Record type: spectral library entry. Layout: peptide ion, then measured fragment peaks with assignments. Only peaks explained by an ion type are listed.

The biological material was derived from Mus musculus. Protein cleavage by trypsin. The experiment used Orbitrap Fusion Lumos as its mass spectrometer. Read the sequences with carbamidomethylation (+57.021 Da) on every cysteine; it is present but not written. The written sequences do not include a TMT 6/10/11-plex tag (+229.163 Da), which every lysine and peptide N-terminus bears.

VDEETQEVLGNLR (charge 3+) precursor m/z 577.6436
158.093 [165] [y1-17]
171.113 [85] [LG internal]
175.119 [542] [y1]
201.124 [129] [EV-28 internal]
212.103 [168] [TQ-18 internal]
229.119 [101] [EV internal]
230.114 [209] [TQ internal]
230.171 [274] [intact tag]
240.098 [85] [QE-18 internal]
258.110 [112] [QE internal]
271.177 [205] [y2-17]
285.156 [191] [LGN internal]
301.244 [93] [a1]
329.240 [236] [b1]
442.241 [102] [y4-17]
444.266 [713] [b2]
459.268 [847] [y4]
545.315 [208] [a3]
572.353 [1000] [y5]
573.309 [904] [b3]
671.421 [590] [y6]
674.358 [311] [a4]
702.352 [849] [b4]
785.389 [275] [b5-18]
800.464 [369] [y7]
803.400 [286] [b5]
911.496 [105] [y8-17]
928.520 [110] [y8]
931.456 [257] [b6]
1032.507 [132] [a7]
1060.499 [204] [b7]
Confidence: 0.99

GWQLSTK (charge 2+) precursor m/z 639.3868
230.170 [1000] [intact tag]
259.197 [34] [a1]
287.192 [122] [b1]
376.276 [399] [y1]
445.277 [81] [a2]
473.272 [81] [b2]
477.324 [59] [y2]
564.356 [99] [y3]
573.336 [34] [a3]
601.330 [158] [b3]
677.438 [78] [y4]
714.414 [74] [b4]
801.445 [61] [b5]
805.499 [30] [y5]
Confidence: 0.99

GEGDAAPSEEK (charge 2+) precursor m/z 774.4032
230.170 [864] [intact tag]
287.192 [108] [b1]
376.276 [372] [y1]
388.240 [99] [a2]
416.236 [157] [b2]
473.256 [69] [b3]
505.319 [217] [y2]
588.283 [1000] [b4]
631.324 [72] [a5]
634.360 [91] [y3]
659.321 [535] [b5]
702.362 [157] [a6]
721.393 [82] [y4]
730.357 [479] [b6]
818.446 [762] [y5]
889.484 [111] [y6]
914.440 [95] [b8]
960.518 [162] [y7]
1043.484 [92] [b9]
Confidence: 0.99